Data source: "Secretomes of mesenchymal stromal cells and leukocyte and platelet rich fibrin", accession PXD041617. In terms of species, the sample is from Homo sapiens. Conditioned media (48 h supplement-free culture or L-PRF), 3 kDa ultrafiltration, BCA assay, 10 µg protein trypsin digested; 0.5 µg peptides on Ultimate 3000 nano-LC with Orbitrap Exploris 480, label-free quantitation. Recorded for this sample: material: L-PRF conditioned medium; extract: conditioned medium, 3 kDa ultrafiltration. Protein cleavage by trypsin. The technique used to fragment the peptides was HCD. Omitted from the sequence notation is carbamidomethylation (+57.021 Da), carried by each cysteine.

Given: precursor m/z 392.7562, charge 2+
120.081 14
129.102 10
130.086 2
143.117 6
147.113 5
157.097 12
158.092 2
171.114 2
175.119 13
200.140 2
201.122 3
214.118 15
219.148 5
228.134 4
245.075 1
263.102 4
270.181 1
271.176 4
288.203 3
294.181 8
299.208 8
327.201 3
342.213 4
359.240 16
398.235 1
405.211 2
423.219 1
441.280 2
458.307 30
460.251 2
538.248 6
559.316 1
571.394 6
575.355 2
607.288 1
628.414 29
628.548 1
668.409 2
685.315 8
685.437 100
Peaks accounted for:
- y1, 175.12
- y2, 288.20
- y3, 359.24
- y4, 458.31
- y5, 571.39
- y6, 628.41
- y7, 685.44
- b2, 157.10
- b3, 214.12
- b4, 327.20
- y1-NH3, 158.09
- y2-NH3, 271.18
- y3-NH3, 342.21
- y4-NH3, 441.28
- y7-NH3, 668.41
- a2, 129.10
- a4, 299.21
- int GL-CO, 143.12
- int GL, 171.11
- int GGL, 228.13
- int GLV, 270.18
Proposed sequence: VGGLVALR (99%)
Formula: C35H65N11O9
Monoisotopic mass: 783.4967 Da
Precursor mass error: +1.5 ppm
Cleavages seen: 7 of 7
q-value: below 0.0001
Protein match: Coagulation factor XII (F12, P00748)
Residues: 374-381
Protein's organism: Homo sapiens
Specificity: one end was not made by the enzyme
Order not fixed by the main ion series: none